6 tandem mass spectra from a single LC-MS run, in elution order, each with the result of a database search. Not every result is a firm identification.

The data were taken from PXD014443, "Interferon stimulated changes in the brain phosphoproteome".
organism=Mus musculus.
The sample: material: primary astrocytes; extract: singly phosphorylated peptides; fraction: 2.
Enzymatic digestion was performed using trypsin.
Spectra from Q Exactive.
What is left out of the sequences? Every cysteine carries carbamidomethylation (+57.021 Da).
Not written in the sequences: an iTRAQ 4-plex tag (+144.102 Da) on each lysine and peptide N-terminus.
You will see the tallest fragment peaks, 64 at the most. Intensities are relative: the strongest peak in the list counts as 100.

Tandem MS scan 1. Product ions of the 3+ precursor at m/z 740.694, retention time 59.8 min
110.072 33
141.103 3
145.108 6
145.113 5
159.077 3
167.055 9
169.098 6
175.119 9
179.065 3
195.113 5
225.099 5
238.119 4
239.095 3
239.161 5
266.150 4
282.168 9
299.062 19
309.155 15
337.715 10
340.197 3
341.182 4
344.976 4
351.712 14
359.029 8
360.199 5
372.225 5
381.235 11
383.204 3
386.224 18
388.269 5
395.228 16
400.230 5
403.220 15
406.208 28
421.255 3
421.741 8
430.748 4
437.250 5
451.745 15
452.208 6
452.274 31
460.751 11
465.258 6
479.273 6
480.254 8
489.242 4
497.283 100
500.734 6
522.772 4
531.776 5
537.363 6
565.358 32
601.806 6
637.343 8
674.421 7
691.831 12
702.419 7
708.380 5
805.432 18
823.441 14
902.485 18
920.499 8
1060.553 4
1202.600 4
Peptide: HVALHSASNGT[+79.9663]PPAGTPPGAR isolated at M+1
Probability: 90%
Other contenders: none
Share of listed intensity explained: 72%; Order not shown by the fragments: S8-T11, P13-T16, P18-A20
Ions assigned: Imm-H at 110.072, internal PA-CO at 141.103, whole tag at 145.108, internal SA at 159.077, internal PA at 169.098, y1 at 175.119, internal PP at 195.113, internal HS at 225.099, internal PPA at 266.150, b1 at 282.168, b5++ at 351.712, b2 at 381.235, y4-NH3 at 383.204, b6-H2O++ at 386.224, b6++ at 395.228, y4 at 400.230, y9-H2O++ at 403.220, internal VALH at 421.255, b7-H2O++ at 421.741, b7++ at 430.748, y10-H2O++ at 451.745, b3 at 452.274, y10++ at 460.751, b8-H2O++ at 465.258, y5-NH3 at 480.254, y5 at 497.283, b9-NH3++ at 522.772, a4 at 537.363, b4 at 565.358, y7-H2O at 637.343, a5 at 674.421, b5 at 702.419, y8-H2O at 708.380, y9-H2O at 805.432, y9 at 823.441, y10-H2O at 902.485, y10 at 920.499, y12-H3PO4 at 1060.553

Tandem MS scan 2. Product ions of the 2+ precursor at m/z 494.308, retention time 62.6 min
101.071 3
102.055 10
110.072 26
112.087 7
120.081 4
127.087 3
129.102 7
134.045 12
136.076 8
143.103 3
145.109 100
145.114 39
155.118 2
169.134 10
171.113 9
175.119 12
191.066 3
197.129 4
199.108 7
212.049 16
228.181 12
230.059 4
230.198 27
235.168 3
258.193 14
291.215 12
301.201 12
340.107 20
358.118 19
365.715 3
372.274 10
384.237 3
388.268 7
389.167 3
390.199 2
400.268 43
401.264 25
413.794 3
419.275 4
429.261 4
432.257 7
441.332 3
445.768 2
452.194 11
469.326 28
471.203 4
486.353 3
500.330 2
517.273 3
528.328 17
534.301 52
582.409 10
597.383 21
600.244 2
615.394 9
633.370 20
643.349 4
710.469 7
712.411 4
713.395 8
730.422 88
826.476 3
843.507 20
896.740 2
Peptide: none found

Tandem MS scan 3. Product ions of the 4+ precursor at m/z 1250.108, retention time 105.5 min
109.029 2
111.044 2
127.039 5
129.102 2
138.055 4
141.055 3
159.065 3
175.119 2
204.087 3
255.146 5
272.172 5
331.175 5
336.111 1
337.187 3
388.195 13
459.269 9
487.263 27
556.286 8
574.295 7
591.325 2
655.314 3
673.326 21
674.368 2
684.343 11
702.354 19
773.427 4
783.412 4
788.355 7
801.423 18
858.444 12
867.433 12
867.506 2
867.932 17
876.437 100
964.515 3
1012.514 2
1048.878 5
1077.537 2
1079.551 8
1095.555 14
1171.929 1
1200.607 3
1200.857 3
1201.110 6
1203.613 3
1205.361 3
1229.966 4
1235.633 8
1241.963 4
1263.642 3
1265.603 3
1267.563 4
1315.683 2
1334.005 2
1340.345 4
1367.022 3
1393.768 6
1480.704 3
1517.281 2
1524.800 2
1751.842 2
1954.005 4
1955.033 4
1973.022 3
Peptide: no reliable match

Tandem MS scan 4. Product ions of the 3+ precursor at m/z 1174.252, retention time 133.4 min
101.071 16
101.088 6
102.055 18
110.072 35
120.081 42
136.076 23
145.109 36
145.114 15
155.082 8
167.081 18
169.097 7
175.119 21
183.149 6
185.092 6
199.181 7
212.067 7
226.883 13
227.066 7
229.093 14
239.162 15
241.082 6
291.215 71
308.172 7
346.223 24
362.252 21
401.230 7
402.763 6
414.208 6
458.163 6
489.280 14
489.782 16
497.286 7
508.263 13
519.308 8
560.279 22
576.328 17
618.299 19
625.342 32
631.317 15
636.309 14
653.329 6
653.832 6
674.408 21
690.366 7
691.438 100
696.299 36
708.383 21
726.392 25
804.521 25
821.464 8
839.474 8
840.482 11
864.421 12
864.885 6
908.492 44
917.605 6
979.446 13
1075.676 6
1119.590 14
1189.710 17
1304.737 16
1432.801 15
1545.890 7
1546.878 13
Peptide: no confident match

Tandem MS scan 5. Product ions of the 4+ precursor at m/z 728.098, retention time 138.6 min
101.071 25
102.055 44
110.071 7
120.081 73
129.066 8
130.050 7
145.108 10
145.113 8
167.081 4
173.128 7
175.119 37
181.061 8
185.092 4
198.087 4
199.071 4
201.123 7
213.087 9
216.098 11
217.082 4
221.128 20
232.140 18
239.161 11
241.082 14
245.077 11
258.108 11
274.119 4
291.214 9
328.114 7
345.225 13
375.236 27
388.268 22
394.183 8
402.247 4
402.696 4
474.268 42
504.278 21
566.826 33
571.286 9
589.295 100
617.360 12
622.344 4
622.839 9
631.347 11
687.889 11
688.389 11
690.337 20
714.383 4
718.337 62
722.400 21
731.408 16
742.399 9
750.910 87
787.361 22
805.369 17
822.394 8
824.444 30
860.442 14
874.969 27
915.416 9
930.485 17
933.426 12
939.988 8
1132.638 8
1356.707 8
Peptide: unidentified

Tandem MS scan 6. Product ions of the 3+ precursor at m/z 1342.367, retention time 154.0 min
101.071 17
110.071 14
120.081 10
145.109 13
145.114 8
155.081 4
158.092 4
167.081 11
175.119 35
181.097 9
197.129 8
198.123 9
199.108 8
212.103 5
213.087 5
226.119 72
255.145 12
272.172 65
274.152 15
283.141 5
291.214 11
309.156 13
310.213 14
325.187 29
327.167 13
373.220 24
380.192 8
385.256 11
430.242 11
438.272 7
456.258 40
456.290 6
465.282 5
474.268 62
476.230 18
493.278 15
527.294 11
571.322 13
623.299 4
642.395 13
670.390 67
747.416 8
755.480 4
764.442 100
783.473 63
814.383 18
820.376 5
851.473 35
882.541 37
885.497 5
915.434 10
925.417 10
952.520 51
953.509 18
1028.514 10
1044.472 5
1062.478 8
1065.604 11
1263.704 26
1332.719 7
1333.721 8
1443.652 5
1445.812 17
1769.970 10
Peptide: unknown